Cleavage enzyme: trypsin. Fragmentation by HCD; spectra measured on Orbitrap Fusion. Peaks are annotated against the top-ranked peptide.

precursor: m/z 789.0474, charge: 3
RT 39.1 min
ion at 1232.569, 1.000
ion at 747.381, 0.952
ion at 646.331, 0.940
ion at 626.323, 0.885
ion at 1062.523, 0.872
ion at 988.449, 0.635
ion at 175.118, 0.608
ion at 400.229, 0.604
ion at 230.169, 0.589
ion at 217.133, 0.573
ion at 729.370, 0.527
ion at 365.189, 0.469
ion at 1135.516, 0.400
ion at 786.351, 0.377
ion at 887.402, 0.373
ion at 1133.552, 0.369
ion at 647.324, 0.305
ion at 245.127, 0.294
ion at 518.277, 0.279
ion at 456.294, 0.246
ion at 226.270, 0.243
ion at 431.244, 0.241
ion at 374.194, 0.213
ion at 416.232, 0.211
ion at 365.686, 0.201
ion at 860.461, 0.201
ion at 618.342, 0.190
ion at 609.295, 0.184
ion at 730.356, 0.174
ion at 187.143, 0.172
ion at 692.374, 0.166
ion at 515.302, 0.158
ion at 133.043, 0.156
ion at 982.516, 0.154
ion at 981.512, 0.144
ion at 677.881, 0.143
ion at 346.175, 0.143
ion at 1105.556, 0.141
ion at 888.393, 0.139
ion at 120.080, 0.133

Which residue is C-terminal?
Residue: arginine (R).

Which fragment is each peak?
ion	m/z
y1 +R	175.12
y4 +GPA	400.23
y6 +PE	626.32
y7 +C(cam)	786.35
y8 +T	887.40
y9 +T	988.45
y10 +F	1135.52
y11 +P	1232.57
b2 +(tmt)-SN	431.24
b3 +S	518.28
b4 +Q	646.33
b5 +T	747.38
b6 +L	860.46
b8 +SD	1062.52
b9 +A	1133.55
y6-NH3	609.30
b5-H2O	729.37
b5-NH3	730.36
a4	618.34
internal PF-CO	217.13
internal PF	245.13
internal PFT	346.18
F immonium	120.08
C(cam) immonium	133.04
intact tag	230.17

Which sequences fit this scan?
(tmt)-SNSQTLSDAPFTTC(cam)PEGPAR
How sure: 99%